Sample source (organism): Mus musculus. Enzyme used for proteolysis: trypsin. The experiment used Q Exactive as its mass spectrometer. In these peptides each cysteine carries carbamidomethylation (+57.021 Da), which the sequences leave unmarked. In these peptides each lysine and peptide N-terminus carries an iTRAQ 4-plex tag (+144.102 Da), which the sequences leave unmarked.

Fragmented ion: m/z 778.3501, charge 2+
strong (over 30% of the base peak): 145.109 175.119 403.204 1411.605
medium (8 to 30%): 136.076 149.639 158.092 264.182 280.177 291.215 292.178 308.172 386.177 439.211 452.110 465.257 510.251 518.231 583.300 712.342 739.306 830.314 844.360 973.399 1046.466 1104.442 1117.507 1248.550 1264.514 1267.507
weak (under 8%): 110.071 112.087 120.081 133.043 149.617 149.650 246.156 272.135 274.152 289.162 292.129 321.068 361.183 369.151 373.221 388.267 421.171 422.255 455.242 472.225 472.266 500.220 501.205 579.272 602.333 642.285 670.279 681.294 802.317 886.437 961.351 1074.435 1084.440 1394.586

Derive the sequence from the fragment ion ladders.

The uncharged mass of the precursor at m/z 778.3501 (2+) is 1554.686 Da.

y ions in order from the C-terminus, measured from water plus a proton (19.018):
y1 175.119: +156.101 = R
y2 289.162: +114.043 = N
y3 403.204: +114.042 = N
y4 518.231: +115.027 = tentatively D
y5 681.294: +163.063 = Y
y6 844.360: +163.066 = Y
y7 973.399: +129.039 = E
y9 1264.514: +291.115 = perhaps Q + Y (order unknown)
Beyond the last y ion, up to the whole peptide (MH+): 291.18 = F with the terminal +144.10

The b series goes from the N-terminus, and its starting value is a proton (1.007):
b1 292.178: +291.171 = F with the terminal +144.10
b2 455.242: +163.064 = Y
b3 583.300: +128.058 = Q
b4 712.342: +129.042 = E

Putting the steps together: FYQEYY<115.027>NNR. This is not a full sequence.

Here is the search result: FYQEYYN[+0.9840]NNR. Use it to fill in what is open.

115.027: N[+0.9840], 115.027 by calculation
Total: 1554.686 Da calculated, 1554.686 Da from the precursor.

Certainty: very high, 99%
Peak assignments: immonium R-NH3 = 112.09, immonium F = 120.08, immonium Y = 136.08, whole tag = 145.11, y(1)-NH3+ = 158.09, y(1)+ = 175.12, a(1)+ = 264.18, y(2)-NH3+ = 272.14, y(2)+ = 289.16, internal YQ = 292.13, b(1)+ = 292.18, y(3)-NH3+ = 386.18, y(3)+ = 403.20, internal YQE = 421.17, b(2)+ = 455.24, y(4)-H2O+ = 500.22, y(4)-NH3+ = 501.21, y(4)+ = 518.23, b(3)+ = 583.30, y(5)+ = 681.29, b(4)+ = 712.34, y(6)+ = 844.36, y(7)+ = 973.40, y(8)-NH3+ = 1084.44, y(9)+ = 1264.51